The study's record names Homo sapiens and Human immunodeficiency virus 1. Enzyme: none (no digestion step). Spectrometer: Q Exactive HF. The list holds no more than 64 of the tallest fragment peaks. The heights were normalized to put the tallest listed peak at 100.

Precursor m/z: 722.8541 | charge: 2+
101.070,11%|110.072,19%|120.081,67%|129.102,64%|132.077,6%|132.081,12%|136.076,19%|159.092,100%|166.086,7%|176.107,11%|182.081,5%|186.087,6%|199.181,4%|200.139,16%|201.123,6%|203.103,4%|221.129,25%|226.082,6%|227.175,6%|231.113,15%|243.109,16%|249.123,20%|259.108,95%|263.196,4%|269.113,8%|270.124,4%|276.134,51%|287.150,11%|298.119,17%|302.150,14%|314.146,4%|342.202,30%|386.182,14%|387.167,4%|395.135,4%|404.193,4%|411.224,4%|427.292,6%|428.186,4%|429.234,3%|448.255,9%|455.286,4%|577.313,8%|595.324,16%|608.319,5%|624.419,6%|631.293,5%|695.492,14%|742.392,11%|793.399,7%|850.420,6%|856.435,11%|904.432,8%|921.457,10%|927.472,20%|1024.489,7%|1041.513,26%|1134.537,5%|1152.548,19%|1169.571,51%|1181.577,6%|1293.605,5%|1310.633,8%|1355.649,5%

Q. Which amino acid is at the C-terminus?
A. A = alanine.

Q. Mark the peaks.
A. y2 = 276.134 | y3 = 404.193 | b2 = 249.123 | b4 = 448.255 | b5 = 595.324 | b6 = 742.392 | b7 = 856.435 | b8 = 927.472 | b9 = 1041.513 | b10 = 1169.571 | b11 = 1355.649 | y3-H2O = 386.182 | y3-NH3 = 387.167 | b2-H2O = 231.113 | b3-H2O = 302.150 | b5-H2O = 577.313 | b9-NH3 = 1024.489 | b10-NH3 = 1152.548 | a2 = 221.129 | int(NA) = 186.087 | int(AK) = 200.139 | int(NQ) = 243.109 | int(ANQ) = 314.146 | int(NANQ) = 428.186 | imm(Q) = 101.070 | imm(F) = 120.081 | imm(W) = 159.092

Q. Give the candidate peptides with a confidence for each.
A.
1. FTAKFFNANQWA (99%)

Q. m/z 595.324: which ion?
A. mz=595.324; ion=b5; description=the first 5 residues (FTAKF), charge 1+

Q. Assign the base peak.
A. The ion observed at m/z 159.092 is imm(W). It represents the immonium ion of tryptophan.